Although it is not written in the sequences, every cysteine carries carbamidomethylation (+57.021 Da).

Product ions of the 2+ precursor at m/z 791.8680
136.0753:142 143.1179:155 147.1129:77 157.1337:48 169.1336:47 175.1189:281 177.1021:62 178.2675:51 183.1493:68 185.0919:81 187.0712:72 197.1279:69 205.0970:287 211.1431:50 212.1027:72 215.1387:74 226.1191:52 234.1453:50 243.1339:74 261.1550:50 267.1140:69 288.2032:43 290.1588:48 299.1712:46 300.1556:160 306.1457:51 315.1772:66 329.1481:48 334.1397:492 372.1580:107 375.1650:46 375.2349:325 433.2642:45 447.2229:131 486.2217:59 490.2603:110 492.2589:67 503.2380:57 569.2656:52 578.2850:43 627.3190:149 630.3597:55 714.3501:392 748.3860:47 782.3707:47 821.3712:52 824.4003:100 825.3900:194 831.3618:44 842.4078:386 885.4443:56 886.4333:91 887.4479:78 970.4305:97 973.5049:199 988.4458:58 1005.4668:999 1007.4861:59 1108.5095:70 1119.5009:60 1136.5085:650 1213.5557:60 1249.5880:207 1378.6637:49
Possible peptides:
1) FGELMYQSHDSLR [0.99]
Modified residues: none
Precursor mass error: -2.0 ppm
Share of listed intensity explained: 68%
Backbone bonds with an ion: 11 of 12
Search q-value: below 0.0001
Order not fixed by the main ion series: F1-G2
Peaks accounted for: 175.1189 is y1; 288.2032 is y2; 375.2349 is y3; 490.2603 is y4; 627.3190 is y5; 714.3501 is y6; 842.4078 is y7; 1005.4668 is y8; 503.2380 is y8²⁺; 1136.5085 is y9; 1249.5880 is y10; 205.0970 is b2; 334.1397 is b3; 447.2229 is b4; 824.4003 is y7-H2O; 825.3900 is y7-NH3; 988.4458 is y8-NH3; 1119.5009 is y9-NH3; 177.1021 is a2; 306.1457 is a3; 187.0712 is internal GE; 215.1387 is internal EL-CO; 243.1339 is internal EL; 300.1556 is internal GEL; 136.0753 is Imm-Y

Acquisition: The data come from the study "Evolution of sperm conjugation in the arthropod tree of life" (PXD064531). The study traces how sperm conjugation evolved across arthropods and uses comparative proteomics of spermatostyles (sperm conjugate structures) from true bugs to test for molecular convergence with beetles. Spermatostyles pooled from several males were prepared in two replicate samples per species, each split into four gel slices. Recorded for this sample: organism: Cuerna striata; material: spermatostyles (pooled from several males); extract: SDS-PAGE gel slice, in-gel tryptic digest; fraction: gel slice 3. The protease used was trypsin. Measurements were performed with Orbitrap Fusion Lumos as the instrument.